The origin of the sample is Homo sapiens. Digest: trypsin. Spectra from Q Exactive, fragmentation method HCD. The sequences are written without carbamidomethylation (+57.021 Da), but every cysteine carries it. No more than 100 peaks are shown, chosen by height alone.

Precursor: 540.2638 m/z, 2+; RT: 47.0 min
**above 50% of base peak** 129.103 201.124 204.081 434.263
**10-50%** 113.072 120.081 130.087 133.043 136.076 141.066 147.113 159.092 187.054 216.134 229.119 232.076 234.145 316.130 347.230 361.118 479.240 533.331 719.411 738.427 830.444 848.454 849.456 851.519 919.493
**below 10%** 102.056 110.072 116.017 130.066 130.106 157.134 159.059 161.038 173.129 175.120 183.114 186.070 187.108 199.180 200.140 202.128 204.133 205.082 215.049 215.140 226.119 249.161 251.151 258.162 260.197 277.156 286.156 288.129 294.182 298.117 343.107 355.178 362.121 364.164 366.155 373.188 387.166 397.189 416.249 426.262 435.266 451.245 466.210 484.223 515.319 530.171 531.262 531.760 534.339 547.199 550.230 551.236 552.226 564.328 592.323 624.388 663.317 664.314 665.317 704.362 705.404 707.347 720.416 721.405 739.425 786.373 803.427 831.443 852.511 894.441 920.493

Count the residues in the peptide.
The peptide has 9 residues.

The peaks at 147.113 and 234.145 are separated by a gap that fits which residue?
Difference 87.032, in line with serine (S) (residue mass 87.032).

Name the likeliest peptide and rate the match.
CAEWVSLSK 99%

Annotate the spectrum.
147.113 → y1
234.145 → y2
347.230 → y3
434.263 → y4
533.331 → y5
719.411 → y6
848.454 → y7
919.493 → y8
232.076 → b2
361.118 → b3
547.199 → b4
129.103 → y1-H2O
130.087 → y1-NH3
216.134 → y2-H2O
416.249 → y4-H2O
515.319 → y5-H2O
258.162 → y5-H2O++
830.444 → y7-H2O
451.245 → y8-H2O++
343.107 → b3-H2O
133.043 → a1
204.081 → a2
531.262 → precursor-H2O++
173.129 → internal SL-CO
183.114 → internal SL-H2O
187.108 → internal VS
201.124 → internal SL
286.156 → internal WV
298.117 → internal EW-H2O
316.130 → internal EW
355.178 → internal WVS-H2O
373.188 → internal WVS
387.166 → internal AEW
102.056 → imm(E)
159.092 → imm(W)
130.106 → y1-H2O M+1
202.128 → internal SL M+1
205.082 → a2 M+1
362.121 → b3 M+1
435.266 → y4 M+1
531.760 → precursor-H2O++ M+1
720.416 → y6 M+1
831.443 → y7-H2O M+1
849.456 → y7 M+1
920.493 → y8 M+1